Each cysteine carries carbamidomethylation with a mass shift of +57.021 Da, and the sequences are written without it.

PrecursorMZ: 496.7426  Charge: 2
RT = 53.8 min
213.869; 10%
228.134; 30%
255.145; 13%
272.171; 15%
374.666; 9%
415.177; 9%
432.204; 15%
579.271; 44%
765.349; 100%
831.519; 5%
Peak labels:
228.134: b2
255.145: y2-NH3
272.171: y2
374.666: y5-NH3++
415.177: y3-NH3
432.204: y3
579.271: y4
765.349: y5
Best match: GK(ac)WFCPR
How sure: very likely
Monoisotopic mass: 991.4698 Da; Error: +0.8 ppm; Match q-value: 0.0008; Residues the ladder does not order: G1-K2, P6-R7

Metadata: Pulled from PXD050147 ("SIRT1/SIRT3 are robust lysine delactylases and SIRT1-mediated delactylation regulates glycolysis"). The sample material stems from Homo sapiens. Recorded for this sample: strain: HepG2; material: cells; health: hepatoblastoma; genotype: wild type; extract: lysine acetylation peptide enrichment (pan anti-Kac). Cleavage enzyme: trypsin. Recorded with HCD fragmentation (instrument: Q Exactive HF).